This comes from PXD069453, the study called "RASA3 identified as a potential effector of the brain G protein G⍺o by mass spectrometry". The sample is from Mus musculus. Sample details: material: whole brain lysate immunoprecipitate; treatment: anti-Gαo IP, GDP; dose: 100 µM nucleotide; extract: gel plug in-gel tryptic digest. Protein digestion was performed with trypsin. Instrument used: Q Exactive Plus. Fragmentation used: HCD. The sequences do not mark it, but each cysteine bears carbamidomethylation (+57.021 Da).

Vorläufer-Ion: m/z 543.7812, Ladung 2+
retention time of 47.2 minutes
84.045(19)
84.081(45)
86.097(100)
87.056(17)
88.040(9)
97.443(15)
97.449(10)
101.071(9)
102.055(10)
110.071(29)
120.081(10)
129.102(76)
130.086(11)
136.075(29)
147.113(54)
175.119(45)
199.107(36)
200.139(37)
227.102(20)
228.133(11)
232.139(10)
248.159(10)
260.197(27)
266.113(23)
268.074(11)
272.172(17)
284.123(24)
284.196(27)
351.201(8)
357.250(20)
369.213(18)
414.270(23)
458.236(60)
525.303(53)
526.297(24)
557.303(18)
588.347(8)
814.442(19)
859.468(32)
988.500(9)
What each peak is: 175.119: y1 +R, 232.139: y2 +G, 458.236: y4 +PE, 557.303: y5 +V, 814.442: y8 +GSL, 266.113: int(PEG-H2O), 284.123: int(PEG), 84.045: immonium E-H2O, 86.097: immonium L/I, 87.056: immonium N, 102.055: immonium E
Ranked matches:
* TGNGSLVPEGR [99%]
Modified residues: none | Formula: C44H75N15O17 | Calculated mass: 1085.5465 Da | Bonds covered: 5 of 10 | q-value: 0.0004 | Taxon: Mus musculus